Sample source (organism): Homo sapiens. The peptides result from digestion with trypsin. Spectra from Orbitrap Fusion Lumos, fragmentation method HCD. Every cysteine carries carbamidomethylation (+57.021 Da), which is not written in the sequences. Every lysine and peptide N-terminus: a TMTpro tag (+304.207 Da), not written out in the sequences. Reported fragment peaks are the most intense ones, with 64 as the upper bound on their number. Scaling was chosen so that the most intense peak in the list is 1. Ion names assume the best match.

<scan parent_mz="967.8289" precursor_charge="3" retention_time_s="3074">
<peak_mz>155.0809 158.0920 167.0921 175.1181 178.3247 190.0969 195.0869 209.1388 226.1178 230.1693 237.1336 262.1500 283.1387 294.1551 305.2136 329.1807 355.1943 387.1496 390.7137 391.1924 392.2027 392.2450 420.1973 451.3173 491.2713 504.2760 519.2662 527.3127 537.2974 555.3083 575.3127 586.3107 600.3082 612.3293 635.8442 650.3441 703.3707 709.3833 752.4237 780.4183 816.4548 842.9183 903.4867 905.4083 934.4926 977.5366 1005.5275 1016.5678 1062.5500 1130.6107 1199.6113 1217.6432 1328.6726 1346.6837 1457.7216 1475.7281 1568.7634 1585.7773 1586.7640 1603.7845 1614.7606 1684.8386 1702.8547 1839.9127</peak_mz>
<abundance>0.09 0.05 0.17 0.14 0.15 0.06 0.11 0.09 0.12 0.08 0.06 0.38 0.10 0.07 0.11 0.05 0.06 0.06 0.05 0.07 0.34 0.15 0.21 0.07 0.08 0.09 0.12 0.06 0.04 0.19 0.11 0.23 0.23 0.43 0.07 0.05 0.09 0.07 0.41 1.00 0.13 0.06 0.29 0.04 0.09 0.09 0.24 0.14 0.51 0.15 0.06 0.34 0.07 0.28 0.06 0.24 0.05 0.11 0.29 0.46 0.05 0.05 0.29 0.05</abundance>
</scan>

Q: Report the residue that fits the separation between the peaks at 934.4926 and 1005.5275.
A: That is a gap of 71.0349, so it matches alanine (A) (residue mass 71.0371).

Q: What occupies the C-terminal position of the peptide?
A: The residue is arginine (R).

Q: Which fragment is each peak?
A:
y1	175.1181
y2	262.1500
y3	391.1924
y4	504.2760
y5	575.3127
y6	703.3707
y7	816.4548
y8	903.4867
y9	1016.5678
y10	1130.6107
y11	1217.6432
y12	1346.6837
y13	1475.7281
y14	1603.7845
y15	1702.8547
y16	1839.9127
b1	392.2450
b2	555.3083
b3	612.3293
b4	709.3833
b5	780.4183
b7	934.4926
b8	1005.5275
b9	1062.5500
b10	1199.6113
b10(2+)	600.3082
b14(2+)	842.9183
y1-NH3	158.0920
y12-H2O	1328.6726
y13-H2O	1457.7216
y14-H2O	1585.7773
y14-NH3	1586.7640
b2-H2O	537.2974
a2	527.3127
a5	752.4237
a8	977.5366
internal GP	155.0809
internal GH-CO	167.0921
internal GH	195.0869
internal HV-CO	209.1388
internal GPA	226.1178
internal HV	237.1336
internal PGAG	283.1387
internal GHV	294.1551
internal SLQ	329.1807
internal QEE	387.1496
internal PGAGH	420.1973
internal PGAGHV	519.2662
tag ion	305.2136

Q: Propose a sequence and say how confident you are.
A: SYGPAPGAGHVQEESNLSLQALESR (confident)

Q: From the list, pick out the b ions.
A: b1, b2, b3, b4, b5, b7, b8, b9, b10 and b14.